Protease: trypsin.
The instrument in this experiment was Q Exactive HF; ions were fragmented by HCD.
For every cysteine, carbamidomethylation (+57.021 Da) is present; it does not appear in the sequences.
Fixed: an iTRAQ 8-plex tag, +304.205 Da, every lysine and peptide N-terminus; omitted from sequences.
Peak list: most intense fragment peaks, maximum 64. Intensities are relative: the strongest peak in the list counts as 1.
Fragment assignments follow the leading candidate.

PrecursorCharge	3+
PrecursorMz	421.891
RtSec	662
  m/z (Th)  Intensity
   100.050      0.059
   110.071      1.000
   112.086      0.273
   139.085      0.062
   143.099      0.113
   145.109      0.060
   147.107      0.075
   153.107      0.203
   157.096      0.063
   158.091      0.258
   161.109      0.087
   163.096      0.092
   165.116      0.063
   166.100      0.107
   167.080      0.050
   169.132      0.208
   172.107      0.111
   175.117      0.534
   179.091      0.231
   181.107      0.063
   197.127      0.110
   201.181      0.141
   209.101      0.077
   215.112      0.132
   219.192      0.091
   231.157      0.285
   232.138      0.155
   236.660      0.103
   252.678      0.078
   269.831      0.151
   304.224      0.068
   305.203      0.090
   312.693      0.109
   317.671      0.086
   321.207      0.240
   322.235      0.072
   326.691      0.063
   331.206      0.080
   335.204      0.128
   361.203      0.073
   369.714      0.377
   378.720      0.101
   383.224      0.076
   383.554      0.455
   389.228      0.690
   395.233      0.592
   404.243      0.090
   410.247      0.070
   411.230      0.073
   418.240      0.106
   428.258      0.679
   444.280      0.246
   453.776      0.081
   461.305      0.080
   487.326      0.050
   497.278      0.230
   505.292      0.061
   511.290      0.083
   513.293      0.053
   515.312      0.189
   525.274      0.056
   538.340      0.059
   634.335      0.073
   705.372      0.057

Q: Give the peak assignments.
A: 110.071 [immonium H]; 112.086 [immonium R-NH3]; 157.096 [int. VG]; 158.091 [y1-NH3]; 169.132 [int. PV-CO]; 175.117 [y1]; 181.107 [int. AH-CO]; 197.127 [int. PV]; 209.101 [int. AH]; 215.112 [y2-NH3]; 231.157 [b1^2+]; 232.138 [y2]; 317.671 [y6-H3PO4^2+]; 326.691 [b3-NH3^2+]; 331.206 [y3]; 335.204 [b3^2+]; 369.714 [b4-H3PO4^2+]; 389.228 [precursor-H3PO4^3+]; 410.247 [y4-H2O]; 411.230 [y4-NH3]; 418.240 [b5-H3PO4^2+]; 428.258 [y4]; 461.305 [b1]; 497.278 [y5-H3PO4]; 634.335 [y6-H3PO4]; 705.372 [y7-H3PO4]

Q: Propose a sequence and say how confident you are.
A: RAHS(+79.97)PVGR, probability 99%

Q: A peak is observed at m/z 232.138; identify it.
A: At m/z 232.138: y2, corresponding to the last 2 residues (GR), charge 1+.

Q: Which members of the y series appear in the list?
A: y1, y2, y3 and y4.